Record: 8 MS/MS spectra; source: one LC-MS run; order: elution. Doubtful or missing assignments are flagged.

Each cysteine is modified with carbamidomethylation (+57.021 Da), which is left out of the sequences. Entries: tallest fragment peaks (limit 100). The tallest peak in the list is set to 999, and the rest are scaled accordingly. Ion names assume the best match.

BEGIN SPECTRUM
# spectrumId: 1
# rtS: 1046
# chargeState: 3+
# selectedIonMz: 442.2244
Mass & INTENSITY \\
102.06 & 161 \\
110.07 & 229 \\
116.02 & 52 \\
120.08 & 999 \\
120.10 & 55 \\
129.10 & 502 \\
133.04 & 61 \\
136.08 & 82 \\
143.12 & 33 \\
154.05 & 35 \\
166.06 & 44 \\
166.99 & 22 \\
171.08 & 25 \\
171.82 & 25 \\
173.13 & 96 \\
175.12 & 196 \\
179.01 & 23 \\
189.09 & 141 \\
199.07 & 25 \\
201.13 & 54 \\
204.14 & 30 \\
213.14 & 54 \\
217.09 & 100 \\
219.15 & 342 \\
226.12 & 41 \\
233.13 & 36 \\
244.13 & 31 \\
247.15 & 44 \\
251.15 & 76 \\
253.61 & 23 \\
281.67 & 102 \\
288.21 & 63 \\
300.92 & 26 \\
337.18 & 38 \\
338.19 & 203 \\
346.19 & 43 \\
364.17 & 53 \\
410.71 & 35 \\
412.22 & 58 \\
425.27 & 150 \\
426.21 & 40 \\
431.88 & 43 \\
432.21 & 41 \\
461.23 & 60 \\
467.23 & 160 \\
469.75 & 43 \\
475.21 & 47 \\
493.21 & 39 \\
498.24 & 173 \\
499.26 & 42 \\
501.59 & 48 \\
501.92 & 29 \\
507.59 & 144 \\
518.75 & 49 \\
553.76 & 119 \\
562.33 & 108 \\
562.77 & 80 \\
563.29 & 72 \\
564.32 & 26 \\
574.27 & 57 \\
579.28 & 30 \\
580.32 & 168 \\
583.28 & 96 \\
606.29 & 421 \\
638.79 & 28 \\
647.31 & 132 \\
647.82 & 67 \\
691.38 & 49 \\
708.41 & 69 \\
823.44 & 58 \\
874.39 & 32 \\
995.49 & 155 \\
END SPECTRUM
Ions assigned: 102.06 = immonium E, 136.08 = immonium Y, 173.13 = a2, 175.12 = y1, 201.13 = b2, 338.19 = y2, 346.19 = y5-NH3^2, 364.17 = b7-H2O^2, 412.22 = y6^2, 467.23 = y3, 498.24 = y8^2, 553.76 = y9-H2O^2, 562.77 = y9^2, 563.29 = y4-NH3, 580.32 = y4, 606.29 = y10^2, 691.38 = y5-NH3, 708.41 = y5, 823.44 = y6, 995.49 = y8
Suggested sequence: ISEGDDKIEYR [99%]
Modifications: none | Bonds covered: 9 of 10 | Organism: Homo sapiens | Specificity: one end was not made by the enzyme

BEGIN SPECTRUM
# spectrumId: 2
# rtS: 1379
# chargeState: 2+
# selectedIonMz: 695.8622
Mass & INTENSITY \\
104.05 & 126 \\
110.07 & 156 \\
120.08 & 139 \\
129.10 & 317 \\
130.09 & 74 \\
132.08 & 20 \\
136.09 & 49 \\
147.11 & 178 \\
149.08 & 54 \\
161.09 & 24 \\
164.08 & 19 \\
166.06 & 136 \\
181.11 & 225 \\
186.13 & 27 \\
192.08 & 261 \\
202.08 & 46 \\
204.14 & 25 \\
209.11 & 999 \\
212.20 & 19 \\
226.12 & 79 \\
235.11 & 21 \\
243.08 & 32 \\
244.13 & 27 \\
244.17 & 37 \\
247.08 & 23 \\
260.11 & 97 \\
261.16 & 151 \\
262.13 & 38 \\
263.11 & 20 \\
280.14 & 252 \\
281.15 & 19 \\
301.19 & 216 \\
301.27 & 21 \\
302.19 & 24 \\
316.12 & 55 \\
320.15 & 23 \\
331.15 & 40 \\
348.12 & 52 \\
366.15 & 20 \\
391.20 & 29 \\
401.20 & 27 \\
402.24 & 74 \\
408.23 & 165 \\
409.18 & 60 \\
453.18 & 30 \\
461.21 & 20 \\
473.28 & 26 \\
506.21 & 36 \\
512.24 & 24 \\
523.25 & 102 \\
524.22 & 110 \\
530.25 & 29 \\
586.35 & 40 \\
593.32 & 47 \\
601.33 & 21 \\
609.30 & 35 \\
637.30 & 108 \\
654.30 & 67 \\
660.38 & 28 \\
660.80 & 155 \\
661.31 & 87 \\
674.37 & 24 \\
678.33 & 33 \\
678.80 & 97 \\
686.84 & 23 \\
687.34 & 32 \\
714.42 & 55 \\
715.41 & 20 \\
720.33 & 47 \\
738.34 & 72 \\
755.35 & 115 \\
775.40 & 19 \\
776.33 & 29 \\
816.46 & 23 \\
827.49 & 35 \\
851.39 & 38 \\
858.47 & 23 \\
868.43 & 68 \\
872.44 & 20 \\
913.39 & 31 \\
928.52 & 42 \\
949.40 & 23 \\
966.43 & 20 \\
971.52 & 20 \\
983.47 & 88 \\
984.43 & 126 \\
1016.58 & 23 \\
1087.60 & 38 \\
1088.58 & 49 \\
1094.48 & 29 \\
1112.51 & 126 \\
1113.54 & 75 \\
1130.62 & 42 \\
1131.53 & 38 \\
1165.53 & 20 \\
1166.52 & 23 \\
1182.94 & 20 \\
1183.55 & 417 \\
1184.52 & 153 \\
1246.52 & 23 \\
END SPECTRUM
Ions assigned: 129.10 = y1-H2O, 130.09 = y1-NH3, 147.11 = y1, 161.09 = a2, 204.14 = y2, 301.19 = y3, 402.24 = y4, 473.28 = y5, 586.35 = y6, 686.84 = p-H2O^2, 687.34 = p-NH3^2, 714.42 = y7, 827.49 = y8, 1088.58 = y10
Suggested sequence: TSNCTIQIATPGK [90%]
Modifications: only the fixed ones | Bonds covered: 9 of 12 | Organism: Homo sapiens | Specificity: one end was not made by the enzyme

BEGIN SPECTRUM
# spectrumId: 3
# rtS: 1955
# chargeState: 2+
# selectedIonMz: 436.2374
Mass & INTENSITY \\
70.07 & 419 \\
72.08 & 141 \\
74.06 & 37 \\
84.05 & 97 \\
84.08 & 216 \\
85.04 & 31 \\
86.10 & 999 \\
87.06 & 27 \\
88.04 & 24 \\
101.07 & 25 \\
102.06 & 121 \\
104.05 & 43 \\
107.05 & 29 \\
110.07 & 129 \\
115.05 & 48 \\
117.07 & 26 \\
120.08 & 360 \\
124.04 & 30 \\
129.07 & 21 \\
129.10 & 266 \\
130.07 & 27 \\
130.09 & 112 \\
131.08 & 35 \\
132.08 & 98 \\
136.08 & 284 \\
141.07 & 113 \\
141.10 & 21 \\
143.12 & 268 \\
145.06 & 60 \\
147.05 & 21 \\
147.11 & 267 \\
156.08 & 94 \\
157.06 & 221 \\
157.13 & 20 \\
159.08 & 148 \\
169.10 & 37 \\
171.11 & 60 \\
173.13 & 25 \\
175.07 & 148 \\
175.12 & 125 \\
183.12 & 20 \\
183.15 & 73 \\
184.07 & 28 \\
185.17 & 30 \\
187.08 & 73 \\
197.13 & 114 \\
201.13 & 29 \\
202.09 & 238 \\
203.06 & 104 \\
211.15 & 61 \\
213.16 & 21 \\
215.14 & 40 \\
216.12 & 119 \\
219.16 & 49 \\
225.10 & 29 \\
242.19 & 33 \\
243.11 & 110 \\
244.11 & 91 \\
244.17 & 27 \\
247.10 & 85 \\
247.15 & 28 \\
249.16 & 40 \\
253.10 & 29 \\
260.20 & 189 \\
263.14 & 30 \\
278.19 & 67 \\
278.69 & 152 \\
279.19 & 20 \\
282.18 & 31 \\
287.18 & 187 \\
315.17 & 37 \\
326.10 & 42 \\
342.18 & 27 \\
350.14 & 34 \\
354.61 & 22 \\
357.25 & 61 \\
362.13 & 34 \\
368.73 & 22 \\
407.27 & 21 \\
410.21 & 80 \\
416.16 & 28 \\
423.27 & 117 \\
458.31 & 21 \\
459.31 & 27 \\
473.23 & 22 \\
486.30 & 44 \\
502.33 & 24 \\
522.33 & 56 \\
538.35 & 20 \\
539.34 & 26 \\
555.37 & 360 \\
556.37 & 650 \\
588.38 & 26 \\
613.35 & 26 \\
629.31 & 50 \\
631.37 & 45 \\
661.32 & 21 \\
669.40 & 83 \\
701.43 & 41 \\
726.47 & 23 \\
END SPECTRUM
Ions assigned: 72.08 = immonium V, 84.08 = immonium K-NH3, 86.10 = immonium L/I, 88.04 = immonium D, 120.08 = immonium F, 129.10 = y1-H2O, 130.09 = y1-NH3, 136.08 = immonium Y, 147.11 = y1, 175.07 = a2, 203.06 = b2, 242.19 = y2-H2O, 260.20 = y2, 350.14 = b3, 410.21 = FVY internal, 423.27 = y3, 522.33 = y4, 669.40 = y5
Suggested sequence: SDFVYLK [55%]; DAYVYLK [10%]; none of these [35%]

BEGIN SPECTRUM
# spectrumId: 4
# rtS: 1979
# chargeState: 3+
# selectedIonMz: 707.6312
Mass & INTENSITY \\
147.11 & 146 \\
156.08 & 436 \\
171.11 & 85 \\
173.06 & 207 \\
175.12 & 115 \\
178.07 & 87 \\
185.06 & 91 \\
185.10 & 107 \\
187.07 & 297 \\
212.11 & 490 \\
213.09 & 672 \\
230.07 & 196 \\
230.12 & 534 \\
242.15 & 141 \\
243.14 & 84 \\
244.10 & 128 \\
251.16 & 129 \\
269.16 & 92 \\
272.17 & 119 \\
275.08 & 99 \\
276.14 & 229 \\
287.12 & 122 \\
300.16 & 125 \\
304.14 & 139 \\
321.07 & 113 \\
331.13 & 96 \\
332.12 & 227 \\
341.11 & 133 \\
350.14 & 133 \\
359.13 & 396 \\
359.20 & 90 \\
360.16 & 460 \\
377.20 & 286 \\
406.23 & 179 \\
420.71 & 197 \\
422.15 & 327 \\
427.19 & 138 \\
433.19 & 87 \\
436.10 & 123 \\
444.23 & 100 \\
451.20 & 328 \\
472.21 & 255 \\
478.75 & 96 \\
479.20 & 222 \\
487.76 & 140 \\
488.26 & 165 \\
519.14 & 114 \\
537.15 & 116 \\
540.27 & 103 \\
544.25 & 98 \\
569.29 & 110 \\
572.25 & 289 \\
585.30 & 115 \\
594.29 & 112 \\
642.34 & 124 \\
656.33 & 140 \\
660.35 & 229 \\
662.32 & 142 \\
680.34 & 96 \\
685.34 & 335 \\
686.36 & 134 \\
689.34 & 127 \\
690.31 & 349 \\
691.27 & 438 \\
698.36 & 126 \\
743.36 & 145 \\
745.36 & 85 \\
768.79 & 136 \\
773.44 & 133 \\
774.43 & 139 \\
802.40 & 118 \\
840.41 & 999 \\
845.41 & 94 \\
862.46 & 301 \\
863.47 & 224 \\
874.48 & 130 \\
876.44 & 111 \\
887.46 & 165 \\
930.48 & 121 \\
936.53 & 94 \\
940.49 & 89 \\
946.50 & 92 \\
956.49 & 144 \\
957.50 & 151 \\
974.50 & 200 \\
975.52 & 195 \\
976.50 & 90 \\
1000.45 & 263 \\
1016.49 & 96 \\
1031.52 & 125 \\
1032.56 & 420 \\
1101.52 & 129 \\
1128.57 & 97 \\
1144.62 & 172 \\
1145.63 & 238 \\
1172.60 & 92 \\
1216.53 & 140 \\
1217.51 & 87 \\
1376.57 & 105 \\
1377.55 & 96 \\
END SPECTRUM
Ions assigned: 156.08 = y1, 173.06 = b2, 269.16 = y2, 331.13 = a4, 341.11 = b4-H2O, 359.13 = b4, 406.23 = y3, 420.71 = y7^2, 472.21 = b5, 569.29 = y4, 585.30 = b6, 656.33 = y5, 743.36 = y6, 768.79 = y12^2, 840.41 = y7, 1000.45 = y8, 1216.53 = y10, 1376.57 = y11
Suggested sequence: DGGELLCCDTCPSSYHIH [99%]
Modifications: only the fixed ones | Bonds covered: 14 of 17 | Organism: Homo sapiens | Specificity: one end was not made by the enzyme

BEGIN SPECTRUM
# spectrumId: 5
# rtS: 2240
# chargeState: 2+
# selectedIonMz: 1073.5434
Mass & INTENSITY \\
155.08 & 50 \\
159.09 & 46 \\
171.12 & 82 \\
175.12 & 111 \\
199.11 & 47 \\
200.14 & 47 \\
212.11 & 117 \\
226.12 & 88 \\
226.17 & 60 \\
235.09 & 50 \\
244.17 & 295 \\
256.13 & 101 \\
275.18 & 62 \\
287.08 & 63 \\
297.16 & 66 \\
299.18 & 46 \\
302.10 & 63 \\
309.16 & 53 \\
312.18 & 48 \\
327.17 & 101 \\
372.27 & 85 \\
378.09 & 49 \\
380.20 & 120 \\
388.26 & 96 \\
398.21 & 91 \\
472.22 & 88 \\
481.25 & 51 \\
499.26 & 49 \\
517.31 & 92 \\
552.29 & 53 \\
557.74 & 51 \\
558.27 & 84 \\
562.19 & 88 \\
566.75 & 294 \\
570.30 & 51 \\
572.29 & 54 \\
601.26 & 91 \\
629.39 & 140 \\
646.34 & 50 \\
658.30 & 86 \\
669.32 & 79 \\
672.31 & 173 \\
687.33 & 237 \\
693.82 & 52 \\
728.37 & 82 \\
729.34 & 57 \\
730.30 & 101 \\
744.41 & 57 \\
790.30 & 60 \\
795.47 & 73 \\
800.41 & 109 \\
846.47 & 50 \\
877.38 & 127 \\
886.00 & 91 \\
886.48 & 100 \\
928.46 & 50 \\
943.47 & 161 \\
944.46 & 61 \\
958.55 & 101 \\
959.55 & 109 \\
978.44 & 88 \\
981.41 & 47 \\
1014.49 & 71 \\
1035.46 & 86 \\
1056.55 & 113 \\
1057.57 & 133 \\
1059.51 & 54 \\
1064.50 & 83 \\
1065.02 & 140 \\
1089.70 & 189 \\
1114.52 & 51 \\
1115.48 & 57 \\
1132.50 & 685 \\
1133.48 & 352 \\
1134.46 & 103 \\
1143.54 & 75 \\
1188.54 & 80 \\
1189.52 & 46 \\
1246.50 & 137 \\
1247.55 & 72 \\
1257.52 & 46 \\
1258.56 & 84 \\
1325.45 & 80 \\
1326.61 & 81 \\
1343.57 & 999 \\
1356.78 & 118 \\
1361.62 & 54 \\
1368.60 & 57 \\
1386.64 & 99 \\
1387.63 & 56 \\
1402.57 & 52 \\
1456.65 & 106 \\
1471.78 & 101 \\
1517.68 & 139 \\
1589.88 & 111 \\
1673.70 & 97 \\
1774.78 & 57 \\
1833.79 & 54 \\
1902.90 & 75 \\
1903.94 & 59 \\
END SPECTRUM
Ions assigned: 159.09 = immonium W, 244.17 = y2, 372.27 = y3, 562.19 = b5, 629.39 = y5, 744.41 = y6, 790.30 = b7, 943.47 = y17^2, 958.55 = y8, 959.55 = y8 13C, 1064.50 = p-H2O^2, 1065.02 = p-NH3^2, 1188.54 = b11, 1356.78 = y12, 1471.78 = y13, 1517.68 = b14, 1774.78 = b16, 1902.90 = b17
Suggested sequence: MEDGEIDGNKVTLDWAKPK [99%]
Modifications: none | Bonds covered: 9 of 18 | Organism: Homo sapiens | Specificity: one end was not made by the enzyme

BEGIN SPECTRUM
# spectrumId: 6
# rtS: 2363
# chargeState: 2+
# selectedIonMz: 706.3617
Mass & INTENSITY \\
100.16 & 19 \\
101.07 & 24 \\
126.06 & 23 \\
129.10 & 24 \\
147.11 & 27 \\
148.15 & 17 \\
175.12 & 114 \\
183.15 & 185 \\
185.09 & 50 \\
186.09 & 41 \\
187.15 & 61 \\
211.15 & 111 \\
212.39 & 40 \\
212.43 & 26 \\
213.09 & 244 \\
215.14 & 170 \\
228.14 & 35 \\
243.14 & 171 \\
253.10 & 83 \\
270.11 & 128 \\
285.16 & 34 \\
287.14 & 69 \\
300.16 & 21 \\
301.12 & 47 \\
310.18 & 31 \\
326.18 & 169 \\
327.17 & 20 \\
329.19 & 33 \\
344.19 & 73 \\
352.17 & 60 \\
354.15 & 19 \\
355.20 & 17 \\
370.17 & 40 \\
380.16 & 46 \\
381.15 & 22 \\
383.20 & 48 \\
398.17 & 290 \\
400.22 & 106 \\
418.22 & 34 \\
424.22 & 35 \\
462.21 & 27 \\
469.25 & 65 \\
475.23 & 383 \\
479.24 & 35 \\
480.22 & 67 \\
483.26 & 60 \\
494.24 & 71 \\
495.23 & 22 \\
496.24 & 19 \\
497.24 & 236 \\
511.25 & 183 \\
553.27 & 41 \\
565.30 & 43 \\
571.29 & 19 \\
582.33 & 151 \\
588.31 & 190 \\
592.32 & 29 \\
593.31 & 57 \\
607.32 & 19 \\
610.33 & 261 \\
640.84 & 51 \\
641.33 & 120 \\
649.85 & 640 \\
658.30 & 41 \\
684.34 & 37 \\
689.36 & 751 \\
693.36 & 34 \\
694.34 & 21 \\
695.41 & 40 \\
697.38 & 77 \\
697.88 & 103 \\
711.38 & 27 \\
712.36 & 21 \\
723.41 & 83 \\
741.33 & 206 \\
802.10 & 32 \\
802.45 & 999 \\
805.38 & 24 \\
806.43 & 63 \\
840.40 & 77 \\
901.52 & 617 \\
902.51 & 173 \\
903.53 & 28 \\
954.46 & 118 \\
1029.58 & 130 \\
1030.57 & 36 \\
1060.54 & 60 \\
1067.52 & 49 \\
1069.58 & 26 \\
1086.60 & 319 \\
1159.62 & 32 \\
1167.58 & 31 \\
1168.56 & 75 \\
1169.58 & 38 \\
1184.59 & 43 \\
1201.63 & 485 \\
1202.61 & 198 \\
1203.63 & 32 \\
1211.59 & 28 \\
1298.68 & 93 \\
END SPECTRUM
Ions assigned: -
Suggested sequence: unassigned

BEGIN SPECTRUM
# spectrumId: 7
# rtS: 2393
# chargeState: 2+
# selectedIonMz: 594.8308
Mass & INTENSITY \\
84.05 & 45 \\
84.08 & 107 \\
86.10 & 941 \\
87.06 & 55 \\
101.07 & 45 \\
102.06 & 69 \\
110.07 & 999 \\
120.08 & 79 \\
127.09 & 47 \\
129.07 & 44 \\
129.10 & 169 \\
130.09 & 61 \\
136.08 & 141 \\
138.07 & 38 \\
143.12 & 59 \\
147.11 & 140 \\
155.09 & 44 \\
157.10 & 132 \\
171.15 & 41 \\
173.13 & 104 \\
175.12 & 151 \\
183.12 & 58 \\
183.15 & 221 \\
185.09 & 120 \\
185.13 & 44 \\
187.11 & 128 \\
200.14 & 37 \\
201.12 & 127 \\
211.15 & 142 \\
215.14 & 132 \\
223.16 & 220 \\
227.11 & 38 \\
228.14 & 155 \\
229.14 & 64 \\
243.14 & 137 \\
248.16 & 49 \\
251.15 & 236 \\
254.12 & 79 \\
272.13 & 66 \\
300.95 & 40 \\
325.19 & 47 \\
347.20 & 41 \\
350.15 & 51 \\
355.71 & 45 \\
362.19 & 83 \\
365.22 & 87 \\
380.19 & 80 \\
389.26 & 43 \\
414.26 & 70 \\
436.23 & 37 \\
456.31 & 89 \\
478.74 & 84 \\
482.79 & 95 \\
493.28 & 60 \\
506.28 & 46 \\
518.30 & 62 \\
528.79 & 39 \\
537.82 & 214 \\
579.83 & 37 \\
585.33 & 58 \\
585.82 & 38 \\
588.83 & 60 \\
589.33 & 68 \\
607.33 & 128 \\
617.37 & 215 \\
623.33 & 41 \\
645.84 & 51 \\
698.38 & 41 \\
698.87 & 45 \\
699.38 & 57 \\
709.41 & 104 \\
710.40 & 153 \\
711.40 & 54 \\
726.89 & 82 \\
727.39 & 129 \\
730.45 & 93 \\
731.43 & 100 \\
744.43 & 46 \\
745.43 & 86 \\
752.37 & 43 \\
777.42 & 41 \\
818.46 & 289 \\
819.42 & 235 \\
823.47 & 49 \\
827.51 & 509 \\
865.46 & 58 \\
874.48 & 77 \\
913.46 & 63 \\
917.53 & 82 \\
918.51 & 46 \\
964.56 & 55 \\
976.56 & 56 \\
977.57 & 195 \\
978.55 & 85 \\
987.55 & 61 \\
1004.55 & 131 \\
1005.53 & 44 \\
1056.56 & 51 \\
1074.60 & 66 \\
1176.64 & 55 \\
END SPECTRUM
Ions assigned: 84.05 = immonium Q-NH3, 86.10 = immonium L/I, 101.07 = immonium Q, 120.08 = immonium F, 157.10 = a2, 175.12 = y1, 185.09 = b2, 229.14 = y2-NH3, 254.12 = b3-H2O, 272.13 = b3, 585.82 = p-H2O^2, 731.43 = y6, 818.46 = y7, 917.53 = y8, 987.55 = y9-NH3, 1004.55 = y9
Suggested sequence: SPSVSFQPLAR [85%]; none of these [15%]
Modifications: none | Bonds covered: 5 of 10 | Organism: Homo sapiens | Specificity: one end was not made by the enzyme

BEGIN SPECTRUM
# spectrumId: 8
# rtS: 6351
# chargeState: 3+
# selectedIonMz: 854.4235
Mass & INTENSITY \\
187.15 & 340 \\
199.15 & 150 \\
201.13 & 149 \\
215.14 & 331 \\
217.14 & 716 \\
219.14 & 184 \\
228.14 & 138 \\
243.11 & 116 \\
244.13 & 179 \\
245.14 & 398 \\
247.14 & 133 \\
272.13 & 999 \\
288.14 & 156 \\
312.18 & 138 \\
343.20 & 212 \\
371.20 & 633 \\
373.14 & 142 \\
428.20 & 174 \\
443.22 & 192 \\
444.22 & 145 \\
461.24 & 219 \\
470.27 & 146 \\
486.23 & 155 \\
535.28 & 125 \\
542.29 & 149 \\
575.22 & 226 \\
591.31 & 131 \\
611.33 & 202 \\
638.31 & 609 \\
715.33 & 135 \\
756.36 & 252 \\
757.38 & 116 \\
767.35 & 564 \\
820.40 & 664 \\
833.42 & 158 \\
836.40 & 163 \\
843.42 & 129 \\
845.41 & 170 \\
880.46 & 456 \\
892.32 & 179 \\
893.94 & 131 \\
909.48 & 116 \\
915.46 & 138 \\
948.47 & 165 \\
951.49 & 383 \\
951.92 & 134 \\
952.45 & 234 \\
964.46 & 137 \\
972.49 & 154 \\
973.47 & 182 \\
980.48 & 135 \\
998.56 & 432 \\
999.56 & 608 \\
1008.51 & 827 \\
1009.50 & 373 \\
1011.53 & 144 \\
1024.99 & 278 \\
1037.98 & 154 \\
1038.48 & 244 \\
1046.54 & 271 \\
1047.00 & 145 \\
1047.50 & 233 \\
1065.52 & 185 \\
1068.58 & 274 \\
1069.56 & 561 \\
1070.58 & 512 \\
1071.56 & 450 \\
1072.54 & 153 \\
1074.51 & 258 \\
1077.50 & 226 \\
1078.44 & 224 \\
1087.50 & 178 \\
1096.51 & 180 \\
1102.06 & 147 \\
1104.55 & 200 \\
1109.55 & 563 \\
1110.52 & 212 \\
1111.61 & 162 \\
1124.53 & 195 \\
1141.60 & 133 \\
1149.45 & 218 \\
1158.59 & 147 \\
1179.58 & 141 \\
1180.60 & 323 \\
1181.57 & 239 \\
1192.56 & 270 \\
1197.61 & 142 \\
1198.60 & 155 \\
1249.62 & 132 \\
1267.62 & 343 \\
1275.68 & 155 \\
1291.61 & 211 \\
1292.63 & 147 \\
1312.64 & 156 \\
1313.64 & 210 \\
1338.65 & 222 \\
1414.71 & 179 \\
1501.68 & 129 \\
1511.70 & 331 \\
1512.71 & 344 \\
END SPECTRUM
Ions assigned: 486.23 = b6, 756.36 = b10, 836.40 = y15-H2O^2, 845.41 = y15^2, 893.94 = y16-H2O^2, 1009.50 = y19^2, 1077.50 = b23^2, 1179.58 = y10, 1180.60 = y10 13C
Suggested sequence: NVASGGGGVGDGVQEPTTGNWRGM[Oxidation]LK selected as M+1 [35%]; none of these [65%]

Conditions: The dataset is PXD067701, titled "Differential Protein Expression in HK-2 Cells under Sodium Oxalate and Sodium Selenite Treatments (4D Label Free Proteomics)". Sample organism: Homo sapiens. Sample conditions: strain: HK-2; material: cells. Proteolysis was carried out with trypsin. Fragment spectra were generated by HCD and measured on Q Exactive.